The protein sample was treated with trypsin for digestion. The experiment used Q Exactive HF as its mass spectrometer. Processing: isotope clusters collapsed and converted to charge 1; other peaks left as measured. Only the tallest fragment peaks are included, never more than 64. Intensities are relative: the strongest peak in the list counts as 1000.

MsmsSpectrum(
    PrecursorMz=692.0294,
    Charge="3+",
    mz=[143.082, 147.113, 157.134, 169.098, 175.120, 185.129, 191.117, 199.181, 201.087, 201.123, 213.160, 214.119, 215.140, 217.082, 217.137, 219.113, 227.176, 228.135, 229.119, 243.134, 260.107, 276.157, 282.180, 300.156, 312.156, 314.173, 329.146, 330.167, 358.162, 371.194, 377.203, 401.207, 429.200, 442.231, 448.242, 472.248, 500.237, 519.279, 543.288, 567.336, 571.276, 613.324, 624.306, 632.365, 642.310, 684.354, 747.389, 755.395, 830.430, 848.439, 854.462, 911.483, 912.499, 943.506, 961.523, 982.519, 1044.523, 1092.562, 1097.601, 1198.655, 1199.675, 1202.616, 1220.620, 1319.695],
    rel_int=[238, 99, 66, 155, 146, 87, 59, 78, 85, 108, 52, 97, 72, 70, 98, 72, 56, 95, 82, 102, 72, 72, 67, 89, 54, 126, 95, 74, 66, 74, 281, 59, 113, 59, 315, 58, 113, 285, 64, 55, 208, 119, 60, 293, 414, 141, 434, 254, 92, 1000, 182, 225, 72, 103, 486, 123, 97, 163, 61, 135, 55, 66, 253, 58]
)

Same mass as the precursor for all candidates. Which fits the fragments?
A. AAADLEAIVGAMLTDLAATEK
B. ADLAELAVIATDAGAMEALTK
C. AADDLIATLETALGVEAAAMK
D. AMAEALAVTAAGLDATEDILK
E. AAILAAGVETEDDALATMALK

A, i.e. AAADLEAIVGAMLTDLAATEK.

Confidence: 0.99
Peak annotations:
y1 147.11
y2 276.16
y3 377.20
y4 448.24
y5 519.28
y6 632.37
y7 747.39
y8 848.44
y9 961.52
y10 1092.56
y12 1220.62
y13 1319.70
b2 143.08
b3 214.12
b4 329.15
b5 442.23
b6 571.28
b7 642.31
b8 755.40
b9 854.46
b10 911.48
b11 982.52
y8-H2O 830.43
y9-H2O 943.51
y12-H2O 1202.62
b7-H2O 624.31
AI-CO internal 157.13
AI internal 185.13
EA internal 201.09
DL-CO internal 201.12
IV internal 213.16
LT internal 215.14
TD internal 217.08
VGA internal 228.14
DL internal 229.12
LE internal 243.13
GAM internal 260.11
ADL internal 300.16
LTD-H2O internal 312.16
LEA internal 314.17
LTD internal 330.17
DLE internal 358.16
AADL internal 371.19
TDLA internal 401.21
ADLE internal 429.20